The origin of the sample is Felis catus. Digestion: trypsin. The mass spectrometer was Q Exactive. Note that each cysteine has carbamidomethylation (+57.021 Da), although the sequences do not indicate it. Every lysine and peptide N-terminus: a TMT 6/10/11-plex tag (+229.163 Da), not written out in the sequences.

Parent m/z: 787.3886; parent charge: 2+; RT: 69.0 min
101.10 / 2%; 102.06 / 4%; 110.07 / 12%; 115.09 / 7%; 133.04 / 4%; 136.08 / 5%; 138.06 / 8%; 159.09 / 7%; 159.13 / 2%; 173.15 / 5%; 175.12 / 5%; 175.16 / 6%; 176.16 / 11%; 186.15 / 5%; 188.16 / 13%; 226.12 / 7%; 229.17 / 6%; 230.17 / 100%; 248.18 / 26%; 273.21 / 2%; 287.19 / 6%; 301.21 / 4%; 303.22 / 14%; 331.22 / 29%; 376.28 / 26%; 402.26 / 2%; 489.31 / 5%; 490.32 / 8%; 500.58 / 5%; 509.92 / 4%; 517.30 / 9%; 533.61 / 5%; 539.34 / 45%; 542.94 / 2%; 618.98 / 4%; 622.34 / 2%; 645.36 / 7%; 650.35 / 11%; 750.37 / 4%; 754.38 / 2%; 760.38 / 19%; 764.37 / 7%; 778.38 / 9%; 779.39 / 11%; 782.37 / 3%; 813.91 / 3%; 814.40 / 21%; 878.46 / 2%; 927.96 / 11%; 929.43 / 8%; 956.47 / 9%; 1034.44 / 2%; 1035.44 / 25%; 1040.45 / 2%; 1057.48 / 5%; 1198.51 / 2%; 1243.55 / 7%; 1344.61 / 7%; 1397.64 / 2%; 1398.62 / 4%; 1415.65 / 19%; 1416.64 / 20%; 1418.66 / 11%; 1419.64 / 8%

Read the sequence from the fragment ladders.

The precursor appears at m/z 787.3886 with charge 2+; its neutral mass is 1572.763 Da.

Reading the y ions from the C-terminus, with water plus a proton (19.018) as the start:
y1 376.28: +357.26 = K(+229.16)
y2 539.34: +163.06 = Y
y4 814.40: +275.06 = a gap that could be C(+57.02) + D
y5 929.43: +115.03 = D
y6 1057.48: +128.05 = Q
y7 1243.55: +186.07 = W
What is left from the last y ion to MH+: 330.22 = T with the terminal +229.16

The b ions, taken from the N-terminus, build up from a proton (1.007):
b1 331.22: +330.21 = T with the terminal +229.16
b2 517.30: +186.08 = W
b3 645.36: +128.06 = Q
b4 760.38: +115.02 = D
b6 1035.44: +275.06 = a gap that could be C(+57.02) + D
b7 1198.51: +163.07 = Y
From the last b ion to the whole peptide (MH+ - H2O): 357.25 = K(+229.16)

From these steps alone: TWQD[gap 275.06]YK.

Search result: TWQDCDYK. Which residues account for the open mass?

The gap of 275.06 is C[Carbamidomethyl]D, calculated 275.058.
The whole peptide comes to 1572.765 Da, against 1572.763 measured.

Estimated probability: 0.99
Ion assignments: 376.28 is y1, 539.34 is y2, 814.40 is y4, 929.43 is y5, 1057.48 is y6, 1243.55 is y7, 331.22 is b1, 517.30 is b2, 645.36 is b3, 760.38 is b4, 1035.44 is b6, 1198.51 is b7, 1040.45 is y6-NH3, 303.22 is a1, 489.31 is a2, 778.38 is p-H2O²⁺, 133.04 is C(cam) immonium, 136.08 is Y immonium, 159.09 is W immonium, 230.17 is whole tag